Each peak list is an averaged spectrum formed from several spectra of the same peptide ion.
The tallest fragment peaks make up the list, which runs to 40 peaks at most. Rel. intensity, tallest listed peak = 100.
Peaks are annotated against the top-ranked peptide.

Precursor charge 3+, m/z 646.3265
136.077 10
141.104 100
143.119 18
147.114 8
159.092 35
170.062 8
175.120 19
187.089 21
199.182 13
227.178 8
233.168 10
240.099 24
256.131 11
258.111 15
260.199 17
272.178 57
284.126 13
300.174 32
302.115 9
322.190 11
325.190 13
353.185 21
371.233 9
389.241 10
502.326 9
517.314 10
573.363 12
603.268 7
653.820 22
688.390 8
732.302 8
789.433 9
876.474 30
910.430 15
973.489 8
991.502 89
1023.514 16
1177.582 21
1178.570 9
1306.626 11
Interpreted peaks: 240.099 b2-H2O+, 653.820 y10++, 353.185 b3-H2O+, 175.120 y1+, 1023.514 y8+, 258.111 b2+, 910.430 y7+, 1306.626 y10+, 517.314 y4+, 136.077 Y immonium
Proposed peptide: EQIIFPE(cam)IDYDKVDR (strong, 90%)
PTMs: carbamidomethylation on E7
Theoretical neutral mass: 1935.9578 Da
Share of listed intensity explained: 21%
Protein's organism: Escherichia coli

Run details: Taxonomy: Escherichia coli. Peptide fragmentation: HCD.